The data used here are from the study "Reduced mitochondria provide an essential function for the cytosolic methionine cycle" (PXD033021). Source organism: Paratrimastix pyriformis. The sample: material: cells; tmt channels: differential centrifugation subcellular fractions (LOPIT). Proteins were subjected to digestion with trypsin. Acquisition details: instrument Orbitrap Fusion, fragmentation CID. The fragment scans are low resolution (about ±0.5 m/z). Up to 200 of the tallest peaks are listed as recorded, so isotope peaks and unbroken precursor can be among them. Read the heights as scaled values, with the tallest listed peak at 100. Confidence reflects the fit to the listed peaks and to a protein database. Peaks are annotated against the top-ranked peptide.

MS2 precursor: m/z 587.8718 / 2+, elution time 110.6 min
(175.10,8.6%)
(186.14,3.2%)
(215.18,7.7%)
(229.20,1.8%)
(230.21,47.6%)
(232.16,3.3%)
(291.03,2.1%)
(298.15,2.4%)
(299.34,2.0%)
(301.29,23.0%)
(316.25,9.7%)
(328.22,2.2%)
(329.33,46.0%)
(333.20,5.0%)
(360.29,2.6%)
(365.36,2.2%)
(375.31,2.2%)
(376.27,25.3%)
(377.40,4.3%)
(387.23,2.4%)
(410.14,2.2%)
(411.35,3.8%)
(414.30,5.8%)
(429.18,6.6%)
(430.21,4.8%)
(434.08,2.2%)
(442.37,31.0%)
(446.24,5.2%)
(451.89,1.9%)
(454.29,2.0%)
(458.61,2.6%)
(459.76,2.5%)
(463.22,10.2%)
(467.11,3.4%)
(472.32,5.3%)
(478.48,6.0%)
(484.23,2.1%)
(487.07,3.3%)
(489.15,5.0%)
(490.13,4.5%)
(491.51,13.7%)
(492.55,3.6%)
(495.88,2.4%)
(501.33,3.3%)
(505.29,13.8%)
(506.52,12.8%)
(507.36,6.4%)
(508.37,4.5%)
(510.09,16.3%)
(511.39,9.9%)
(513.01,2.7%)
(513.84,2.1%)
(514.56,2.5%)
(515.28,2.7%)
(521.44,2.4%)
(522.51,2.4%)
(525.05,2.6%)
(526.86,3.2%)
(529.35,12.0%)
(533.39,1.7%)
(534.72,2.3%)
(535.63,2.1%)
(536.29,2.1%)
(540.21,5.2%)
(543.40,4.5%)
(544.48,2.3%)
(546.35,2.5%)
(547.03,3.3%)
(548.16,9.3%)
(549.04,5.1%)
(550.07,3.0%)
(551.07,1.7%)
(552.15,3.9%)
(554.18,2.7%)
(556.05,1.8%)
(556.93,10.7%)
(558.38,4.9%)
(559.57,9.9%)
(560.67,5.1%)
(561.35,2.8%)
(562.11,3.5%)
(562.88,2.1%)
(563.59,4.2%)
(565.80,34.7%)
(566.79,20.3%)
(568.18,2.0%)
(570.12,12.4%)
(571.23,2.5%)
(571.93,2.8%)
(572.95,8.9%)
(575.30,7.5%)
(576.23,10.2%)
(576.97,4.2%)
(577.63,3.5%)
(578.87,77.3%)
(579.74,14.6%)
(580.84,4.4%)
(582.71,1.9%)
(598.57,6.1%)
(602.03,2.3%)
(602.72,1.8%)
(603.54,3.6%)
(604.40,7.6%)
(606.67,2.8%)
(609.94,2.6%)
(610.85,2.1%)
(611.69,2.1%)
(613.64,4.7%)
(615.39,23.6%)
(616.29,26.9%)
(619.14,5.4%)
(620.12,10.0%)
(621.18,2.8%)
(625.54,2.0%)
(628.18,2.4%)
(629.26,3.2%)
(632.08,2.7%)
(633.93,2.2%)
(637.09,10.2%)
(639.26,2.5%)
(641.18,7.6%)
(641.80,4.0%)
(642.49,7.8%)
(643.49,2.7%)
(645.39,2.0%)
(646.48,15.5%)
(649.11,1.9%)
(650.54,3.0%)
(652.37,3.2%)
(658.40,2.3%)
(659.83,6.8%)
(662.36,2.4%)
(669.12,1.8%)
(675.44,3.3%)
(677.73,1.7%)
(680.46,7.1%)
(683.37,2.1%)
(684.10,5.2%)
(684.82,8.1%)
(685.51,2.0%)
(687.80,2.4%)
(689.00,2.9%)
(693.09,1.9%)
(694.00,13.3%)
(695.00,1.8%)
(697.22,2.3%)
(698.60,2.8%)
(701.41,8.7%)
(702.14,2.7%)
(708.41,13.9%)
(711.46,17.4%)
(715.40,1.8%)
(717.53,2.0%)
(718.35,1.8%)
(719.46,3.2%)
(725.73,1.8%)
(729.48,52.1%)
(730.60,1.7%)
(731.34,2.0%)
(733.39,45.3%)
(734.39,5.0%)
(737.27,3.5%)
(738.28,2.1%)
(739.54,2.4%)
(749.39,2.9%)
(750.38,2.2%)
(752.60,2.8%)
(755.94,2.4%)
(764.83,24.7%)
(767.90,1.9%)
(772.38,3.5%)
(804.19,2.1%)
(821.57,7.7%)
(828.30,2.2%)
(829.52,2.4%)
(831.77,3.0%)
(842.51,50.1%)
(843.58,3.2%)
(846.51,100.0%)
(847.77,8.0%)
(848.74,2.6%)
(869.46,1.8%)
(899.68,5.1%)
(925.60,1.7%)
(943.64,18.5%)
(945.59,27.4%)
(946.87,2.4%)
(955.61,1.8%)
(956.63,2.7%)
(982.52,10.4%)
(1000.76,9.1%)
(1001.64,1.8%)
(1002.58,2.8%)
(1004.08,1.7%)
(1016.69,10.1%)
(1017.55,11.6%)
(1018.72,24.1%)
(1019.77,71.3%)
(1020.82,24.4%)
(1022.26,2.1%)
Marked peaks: y1 at 175.10, y2 at 232.16, a1 at 301.29, b1 at 329.33, y3 at 333.20, a2 at 414.30, b2 at 442.37, y4 at 446.24, a3 at 501.33, b3-H2O at 511.39, b3 at 529.35, prec-H2O++ at 578.87, b4 at 616.29, y6 at 646.48, b5-H2O at 711.46, b5 at 729.48, b5 13C at 730.60, y7 at 733.39, y7 13C at 734.39, b6 at 842.51, b6 13C at 843.58, y8 at 846.51, b7 at 943.64, b8 at 1000.76, b8 13C at 1001.64
Rank 1: [TMT6plex]-VLSSILTGR
Confidence: very strong, 99%
Next best: -
Chemical formula: C49[13C]4H96N13[15N]O15; Matched intensity: 36%; Bonds covered: 8 of 8; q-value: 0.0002; Taxon: Paratrimastix pyriformis; Measured neutral mass: 1173.729 Da